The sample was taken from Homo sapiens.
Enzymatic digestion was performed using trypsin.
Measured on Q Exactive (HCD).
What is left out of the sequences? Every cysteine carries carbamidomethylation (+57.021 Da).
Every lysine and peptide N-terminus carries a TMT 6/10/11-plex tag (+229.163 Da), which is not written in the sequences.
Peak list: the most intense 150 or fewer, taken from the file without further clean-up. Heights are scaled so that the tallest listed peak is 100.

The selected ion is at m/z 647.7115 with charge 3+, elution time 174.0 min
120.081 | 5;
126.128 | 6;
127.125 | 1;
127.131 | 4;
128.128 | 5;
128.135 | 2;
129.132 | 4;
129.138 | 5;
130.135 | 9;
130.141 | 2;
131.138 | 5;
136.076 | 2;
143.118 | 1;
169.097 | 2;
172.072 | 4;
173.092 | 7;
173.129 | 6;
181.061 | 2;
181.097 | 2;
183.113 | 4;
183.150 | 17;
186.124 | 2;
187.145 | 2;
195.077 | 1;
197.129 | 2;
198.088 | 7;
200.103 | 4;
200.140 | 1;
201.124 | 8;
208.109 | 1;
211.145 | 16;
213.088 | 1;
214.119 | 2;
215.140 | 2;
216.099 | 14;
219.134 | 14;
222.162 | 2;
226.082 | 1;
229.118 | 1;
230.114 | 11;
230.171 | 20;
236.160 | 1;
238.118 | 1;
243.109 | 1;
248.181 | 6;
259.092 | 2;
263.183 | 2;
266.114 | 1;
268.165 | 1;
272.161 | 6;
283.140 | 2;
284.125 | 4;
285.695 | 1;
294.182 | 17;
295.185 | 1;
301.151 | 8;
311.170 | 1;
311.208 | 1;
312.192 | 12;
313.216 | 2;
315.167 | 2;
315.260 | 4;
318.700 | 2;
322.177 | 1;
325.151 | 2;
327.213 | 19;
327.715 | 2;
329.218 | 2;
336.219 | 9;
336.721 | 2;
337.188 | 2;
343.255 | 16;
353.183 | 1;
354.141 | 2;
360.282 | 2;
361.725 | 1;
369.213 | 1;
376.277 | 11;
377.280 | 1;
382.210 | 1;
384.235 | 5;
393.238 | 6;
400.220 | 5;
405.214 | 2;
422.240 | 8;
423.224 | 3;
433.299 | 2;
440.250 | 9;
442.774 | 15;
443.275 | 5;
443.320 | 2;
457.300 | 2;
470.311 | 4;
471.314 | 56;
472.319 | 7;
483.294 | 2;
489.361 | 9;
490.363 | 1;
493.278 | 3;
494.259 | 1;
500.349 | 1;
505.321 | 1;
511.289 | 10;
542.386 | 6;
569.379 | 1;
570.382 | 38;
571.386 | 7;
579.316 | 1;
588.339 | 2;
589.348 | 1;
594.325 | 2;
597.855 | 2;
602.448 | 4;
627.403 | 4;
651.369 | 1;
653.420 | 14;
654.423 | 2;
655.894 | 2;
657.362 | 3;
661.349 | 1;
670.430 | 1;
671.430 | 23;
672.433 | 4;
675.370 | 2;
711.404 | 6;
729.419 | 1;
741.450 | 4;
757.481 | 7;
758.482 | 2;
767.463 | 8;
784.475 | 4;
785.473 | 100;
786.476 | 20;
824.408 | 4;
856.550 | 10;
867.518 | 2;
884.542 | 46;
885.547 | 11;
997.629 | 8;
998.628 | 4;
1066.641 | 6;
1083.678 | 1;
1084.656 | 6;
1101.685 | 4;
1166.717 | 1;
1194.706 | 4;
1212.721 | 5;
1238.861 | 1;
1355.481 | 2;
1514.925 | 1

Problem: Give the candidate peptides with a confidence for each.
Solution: LQVTNVLSQPLTQATV
Est. probability: 0.99

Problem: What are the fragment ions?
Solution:
reporter	126.128
reporter	127.125
reporter	127.131
reporter	128.128
reporter	128.135
reporter	129.132
reporter	129.138
reporter	130.135
reporter	130.141
reporter	131.138
internal-AT	173.092
internal-PL-CO	183.150
internal-NV-CO	186.124
internal-LT-CO	187.145
internal-LT-H2O	197.129
internal-TN-H2O	198.088
internal-QA	200.103
y2-H2O	201.124
internal-PL	211.145
internal-NV	214.119
internal-LT	215.140
internal-TN	216.099
y2	219.134
internal-TQ	230.114
cleaved tag	230.171
y3-H2O	272.161
internal-TQA-H2O	283.140
internal-PLT-H2O	294.182
internal-PLT-H2O isotope	295.185
internal-TQA	301.151
internal-PLT	312.192
internal-VTN	315.167
a1	315.260
b1	343.255
y4-H2O	400.220
internal-QPLT	440.250
a2	443.320
b2	471.314
b2 isotope	472.319
internal-PLTQA	511.289
a3	542.386
b3	570.382
b3 isotope	571.386
b4-H2O	653.420
b4-H2O isotope	654.423
b4	671.430
b4 isotope	672.433
y7-H2O	711.404
y7	729.419
a5	757.481
a5 isotope	758.482
b5-H2O	767.463
b5	785.473
b5 isotope	786.476
a6	856.550
b6-NH3	867.518
b6	884.542
b6 isotope	885.547
b7	997.629
b7 isotope	998.628
b8-H2O	1066.641
b8	1084.656
b9-H2O	1194.706
b9	1212.721